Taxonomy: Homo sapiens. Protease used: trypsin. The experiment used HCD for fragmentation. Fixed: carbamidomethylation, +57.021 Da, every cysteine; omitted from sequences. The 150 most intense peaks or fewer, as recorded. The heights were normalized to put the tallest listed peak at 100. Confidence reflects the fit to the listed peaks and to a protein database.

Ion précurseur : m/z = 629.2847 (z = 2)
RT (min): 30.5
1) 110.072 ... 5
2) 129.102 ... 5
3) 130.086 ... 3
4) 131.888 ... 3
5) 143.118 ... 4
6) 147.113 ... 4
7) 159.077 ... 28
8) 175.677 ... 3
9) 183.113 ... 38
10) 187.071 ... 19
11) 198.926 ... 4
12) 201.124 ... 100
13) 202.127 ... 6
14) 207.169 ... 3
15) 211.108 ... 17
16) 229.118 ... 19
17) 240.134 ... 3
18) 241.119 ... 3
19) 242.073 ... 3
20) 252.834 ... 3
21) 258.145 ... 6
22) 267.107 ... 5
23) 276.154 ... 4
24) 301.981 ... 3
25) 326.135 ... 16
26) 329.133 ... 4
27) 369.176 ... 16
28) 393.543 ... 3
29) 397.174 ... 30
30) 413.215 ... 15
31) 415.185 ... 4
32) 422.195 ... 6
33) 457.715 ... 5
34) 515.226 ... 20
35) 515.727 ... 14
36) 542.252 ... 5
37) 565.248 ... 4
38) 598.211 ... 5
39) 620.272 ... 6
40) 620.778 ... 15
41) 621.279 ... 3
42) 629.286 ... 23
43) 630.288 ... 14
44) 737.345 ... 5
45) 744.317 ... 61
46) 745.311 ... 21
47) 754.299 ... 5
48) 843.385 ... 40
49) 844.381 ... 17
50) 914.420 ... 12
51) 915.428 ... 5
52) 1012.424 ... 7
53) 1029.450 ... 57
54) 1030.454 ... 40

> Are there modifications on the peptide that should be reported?
Yes, it has deamidation on N3.

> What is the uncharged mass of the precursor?
It comes to 1256.555 Da, via (m/z − 1.00728) × 2.

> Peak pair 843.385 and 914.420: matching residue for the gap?
A difference of 71.035 is observed; it matches alanine (A), residue mass 71.037.

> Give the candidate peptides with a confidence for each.
1. EVN[+0.9840]AVDSEHEK (99%)

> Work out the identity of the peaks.
imm H (110.07), y1-H2O (129.10), y1-NH3 (130.09), y1 (147.11), internal-N[+0.9840]A-CO (159.08), internal-N[+0.9840]A (187.07), a2 (201.12), a2 iso1 (202.13), b2-H2O (211.11), b2 (229.12), y2-H2O (258.15), internal-EH (267.11), y2 (276.15), b3-H2O (326.14), b4-H2O (397.17), y3 (413.22), b4 (415.19), y7²⁺ (422.20), y8²⁺ (457.72), y9²⁺ (515.23), y9²⁺ iso1 (515.73), y4 (542.25), prec-H2O²⁺ (620.27), prec²⁺ (629.29), y6 (744.32), y7 (843.39), y7 iso1 (844.38), y8 (914.42), y8 iso1 (915.43), y9-NH3 (1012.42), y9 (1029.45), y9 iso1 (1030.45)